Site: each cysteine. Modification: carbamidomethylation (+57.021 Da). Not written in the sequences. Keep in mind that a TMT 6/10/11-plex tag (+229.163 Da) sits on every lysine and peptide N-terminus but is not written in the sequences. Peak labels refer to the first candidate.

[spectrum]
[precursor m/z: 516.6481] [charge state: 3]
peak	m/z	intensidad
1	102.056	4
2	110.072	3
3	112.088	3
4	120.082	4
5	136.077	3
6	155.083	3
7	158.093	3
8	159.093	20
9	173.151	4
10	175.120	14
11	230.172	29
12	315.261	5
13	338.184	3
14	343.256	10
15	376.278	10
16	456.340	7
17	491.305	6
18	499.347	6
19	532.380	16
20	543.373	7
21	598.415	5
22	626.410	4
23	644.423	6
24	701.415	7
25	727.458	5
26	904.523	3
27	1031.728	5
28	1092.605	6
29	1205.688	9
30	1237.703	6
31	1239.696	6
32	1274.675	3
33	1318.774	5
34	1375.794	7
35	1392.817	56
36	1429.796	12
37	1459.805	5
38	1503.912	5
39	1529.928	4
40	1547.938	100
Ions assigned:
175.120  y1 +R
532.380  y2 +K
904.523  y5 +WGE
1092.605  y7 +ST
1205.688  y8 +L
343.256  b1 +L
456.340  b2 +L
543.373  b3 +S
644.423  b4 +T
158.093  y1-NH3
701.415  y4-NH3
626.410  b4-H2O
315.261  a1
1547.938  prec
102.056  immonium E
112.088  immonium R-NH3
159.093  immonium W
230.172  intact tag
Putative peptide: LLSTWGEKR, probability 99%
Mods: only the fixed ones; Theoretical neutral mass: 1546.9237 Da; Mass error: -0.8 ppm; Matched intensity: 61%; Bond coverage: 6 of 8; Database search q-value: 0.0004; Observed mass: 1546.922 Da

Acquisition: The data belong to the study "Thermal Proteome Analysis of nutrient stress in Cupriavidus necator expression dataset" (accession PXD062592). The sample is from Cupriavidus necator H16. The sample: strain: H16; material: cells. The proteins underwent trypsin digestion. MS/MS acquired on Q Exactive. The peak lists were processed by MaxQuant, which moves fragments of known charge to their 1+ m/z.